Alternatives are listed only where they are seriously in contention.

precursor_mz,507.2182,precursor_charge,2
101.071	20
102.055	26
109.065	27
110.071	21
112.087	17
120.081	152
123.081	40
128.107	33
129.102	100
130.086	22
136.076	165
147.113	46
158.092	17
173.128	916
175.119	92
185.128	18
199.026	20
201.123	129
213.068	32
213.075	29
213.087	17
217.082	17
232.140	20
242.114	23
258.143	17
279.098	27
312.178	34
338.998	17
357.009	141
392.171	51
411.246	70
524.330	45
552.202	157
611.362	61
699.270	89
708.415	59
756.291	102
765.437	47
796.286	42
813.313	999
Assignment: SIGGFC(+57.02)C(+57.02)GR
Match probability: 0.99
Modified residues: carbamidomethylation on C6 and carbamidomethylation on C7 | Chemical formula: C40H64N14O13S2 | Mass error: -0.0 ppm | Explained intensity: 71% | Bonds covered: 7 of 8 | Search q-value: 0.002 | Protein match: Serine palmitoyltransferase 1 (SPTLC1, O15269) | Position in protein: 313-321 | Protein's organism: Homo sapiens | Peptide ends: one end was not made by the enzyme | Order not shown by the fragments: S1-I2
Annotated peaks: 112.087 (imm(R-NH3)), 120.081 (imm(F)), 158.092 (y1-NH3), 173.128 (a2), 175.119 (y1), 201.123 (b2), 232.140 (y2), 258.143 (b3), 392.171 (y3), 552.202 (y4), 699.270 (y5), 756.291 (y6), 796.286 (y7-NH3), 813.313 (y7)

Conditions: The sample is from Homo sapiens. Proteins were cut into peptides with trypsin. For these measurements the instrument was Q Exactive HF. The peak lists were processed by MaxQuant, which moves fragments of known charge to their 1+ m/z.